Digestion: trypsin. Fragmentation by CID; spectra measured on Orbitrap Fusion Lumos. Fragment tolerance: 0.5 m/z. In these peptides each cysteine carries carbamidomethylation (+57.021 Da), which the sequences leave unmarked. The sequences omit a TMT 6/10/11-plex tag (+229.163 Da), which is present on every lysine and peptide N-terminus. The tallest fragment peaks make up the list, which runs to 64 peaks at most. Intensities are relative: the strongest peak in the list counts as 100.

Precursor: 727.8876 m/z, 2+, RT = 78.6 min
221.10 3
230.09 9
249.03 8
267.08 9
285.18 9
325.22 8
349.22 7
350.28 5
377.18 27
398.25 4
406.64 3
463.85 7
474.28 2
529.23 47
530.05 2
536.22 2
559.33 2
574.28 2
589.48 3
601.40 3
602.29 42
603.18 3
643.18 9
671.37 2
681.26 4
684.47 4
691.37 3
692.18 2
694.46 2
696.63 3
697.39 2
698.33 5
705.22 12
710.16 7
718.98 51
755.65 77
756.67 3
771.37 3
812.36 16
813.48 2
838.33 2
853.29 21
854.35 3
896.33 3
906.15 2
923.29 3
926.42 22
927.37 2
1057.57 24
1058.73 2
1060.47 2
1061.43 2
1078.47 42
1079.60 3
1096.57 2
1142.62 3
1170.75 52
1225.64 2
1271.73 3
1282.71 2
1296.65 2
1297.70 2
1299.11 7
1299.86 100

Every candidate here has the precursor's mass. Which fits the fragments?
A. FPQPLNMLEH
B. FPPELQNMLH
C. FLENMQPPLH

FPQPLNMLEH (A).

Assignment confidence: 0.99
Fragment ions:
285.18,y2
398.25,y3
529.23,y4
643.18,y5
853.29,y7
1078.47,y9
377.18,b1
474.28,b2
602.29,b3
812.36,b5
926.42,b6
1057.57,b7
1170.75,b8
1299.86,b9
267.08,y2-18
1060.47,y9-18
681.26,b4-18
1282.71,b9-17
349.22,a1
574.28,a3
671.37,a4
1142.62,a8
1271.73,a9
718.98,p-18^2
530.05,y4 M+1
603.18,b3 M+1
813.48,b5 M+1
854.35,y7 M+1
927.37,b6 M+1
1058.73,b7 M+1
1079.60,y9 M+1